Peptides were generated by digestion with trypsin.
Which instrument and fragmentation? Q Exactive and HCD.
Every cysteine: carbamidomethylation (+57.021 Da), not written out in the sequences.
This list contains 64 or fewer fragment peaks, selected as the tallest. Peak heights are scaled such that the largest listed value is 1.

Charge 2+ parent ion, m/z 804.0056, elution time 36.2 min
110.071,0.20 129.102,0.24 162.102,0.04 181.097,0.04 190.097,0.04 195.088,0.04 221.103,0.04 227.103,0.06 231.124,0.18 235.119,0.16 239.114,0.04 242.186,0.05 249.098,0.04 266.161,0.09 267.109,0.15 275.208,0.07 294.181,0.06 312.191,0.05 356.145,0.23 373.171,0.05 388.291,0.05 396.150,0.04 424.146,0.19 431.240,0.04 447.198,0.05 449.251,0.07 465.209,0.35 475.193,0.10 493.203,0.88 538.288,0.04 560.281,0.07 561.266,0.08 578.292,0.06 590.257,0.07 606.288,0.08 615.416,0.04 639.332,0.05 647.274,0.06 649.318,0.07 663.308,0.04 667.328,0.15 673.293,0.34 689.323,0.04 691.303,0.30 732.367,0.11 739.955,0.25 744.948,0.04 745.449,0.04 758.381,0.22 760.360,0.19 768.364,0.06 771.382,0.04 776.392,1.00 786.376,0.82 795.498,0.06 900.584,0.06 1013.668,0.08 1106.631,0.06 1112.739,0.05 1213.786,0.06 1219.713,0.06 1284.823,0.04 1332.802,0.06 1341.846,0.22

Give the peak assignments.
110.071: imm. H
129.102: y(1)-H2O
266.161: b(2)
275.208: y(2)
388.291: y(3)
615.416: y(6)
739.955: y(15)²⁺
900.584: y(9)
1013.668: y(10)
1106.631: b(12)
1112.739: y(11)
1213.786: y(12)
1219.713: b(13)
1284.823: y(13)
1332.802: b(14)
1341.846: y(14)

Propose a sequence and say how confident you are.
KHGATVLTALGGILKK
P(correct): 99%

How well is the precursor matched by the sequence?
A theoretical m/z of 804.0038 puts the error at +2.3 ppm.